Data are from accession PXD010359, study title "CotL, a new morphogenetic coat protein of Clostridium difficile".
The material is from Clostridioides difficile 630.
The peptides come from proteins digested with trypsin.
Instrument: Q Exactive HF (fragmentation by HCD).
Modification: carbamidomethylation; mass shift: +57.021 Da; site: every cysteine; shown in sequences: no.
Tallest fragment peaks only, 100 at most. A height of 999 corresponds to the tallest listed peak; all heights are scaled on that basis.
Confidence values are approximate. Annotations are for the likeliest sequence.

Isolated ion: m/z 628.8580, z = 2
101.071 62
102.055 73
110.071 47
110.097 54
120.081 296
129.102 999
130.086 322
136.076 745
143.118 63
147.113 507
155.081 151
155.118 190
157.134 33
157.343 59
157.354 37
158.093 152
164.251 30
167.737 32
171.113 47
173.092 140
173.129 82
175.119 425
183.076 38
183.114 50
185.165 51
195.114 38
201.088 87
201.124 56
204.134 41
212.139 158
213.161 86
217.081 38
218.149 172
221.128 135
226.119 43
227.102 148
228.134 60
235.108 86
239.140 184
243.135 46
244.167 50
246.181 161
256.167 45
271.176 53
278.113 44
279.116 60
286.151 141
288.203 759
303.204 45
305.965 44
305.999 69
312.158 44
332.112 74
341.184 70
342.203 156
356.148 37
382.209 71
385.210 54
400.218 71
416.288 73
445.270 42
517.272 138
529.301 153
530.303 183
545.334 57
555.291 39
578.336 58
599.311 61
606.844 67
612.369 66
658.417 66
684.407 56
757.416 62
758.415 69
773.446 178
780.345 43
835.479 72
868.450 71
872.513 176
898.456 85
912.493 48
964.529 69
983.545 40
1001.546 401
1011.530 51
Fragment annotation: 102.06 E immonium, 129.10 y1-H2O, 130.09 y1-NH3, 147.11 y1, 239.14 b2-NH3, 246.18 y2, 256.17 b2, 385.21 b3, 416.29 y4, 545.33 y5, 599.31 b5, 658.42 y6, 773.45 y7, 872.51 y8, 898.46 b8, 983.55 y9-H2O, 1001.55 y9, 1011.53 b9
Peptide call: [+26.0157]-TKEVDIEGLVK
Posterior probability: 0.70
Neutral mass: 1255.701 Da